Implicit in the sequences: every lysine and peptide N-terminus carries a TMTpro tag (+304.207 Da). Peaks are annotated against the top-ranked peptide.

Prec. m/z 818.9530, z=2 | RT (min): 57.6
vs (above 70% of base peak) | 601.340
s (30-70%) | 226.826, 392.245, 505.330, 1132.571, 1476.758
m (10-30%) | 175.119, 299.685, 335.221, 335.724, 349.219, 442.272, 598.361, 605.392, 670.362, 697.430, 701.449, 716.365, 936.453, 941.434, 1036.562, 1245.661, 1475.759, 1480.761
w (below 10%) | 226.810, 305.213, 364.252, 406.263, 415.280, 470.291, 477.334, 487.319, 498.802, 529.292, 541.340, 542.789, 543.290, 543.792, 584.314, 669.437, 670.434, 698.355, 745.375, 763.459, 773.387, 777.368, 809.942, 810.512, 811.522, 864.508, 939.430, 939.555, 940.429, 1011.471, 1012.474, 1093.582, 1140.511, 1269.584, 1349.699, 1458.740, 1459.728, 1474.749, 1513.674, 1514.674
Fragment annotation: y5 601.34; y10 1132.57; b1 392.25; b2 505.33; b7 1036.56; b4 701.45; y6 716.37; y11 1245.66; y1 175.12; y8 936.45; y7 773.39; cleaved tag 305.21; a2 477.33; b5 864.51; parent-H2O^2+ 809.94; a1 364.25; b2-H2O 487.32; b8 1093.58; y5-NH3 584.31; b10 1349.70
ID: SLPVYGN(deam)GQQIR (99%)
PTMs: deamidation on N7
Elemental formula: C66[13C]7H118N18[15N]2O22
Monoisotopic mass: 1635.8905 Da
Cleavages seen: 9 of 11
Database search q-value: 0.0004
Precursor neutral mass: 1635.891 Da

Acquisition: Enzyme: trypsin. The mass spectrometer used for acquisition was Orbitrap Fusion Lumos.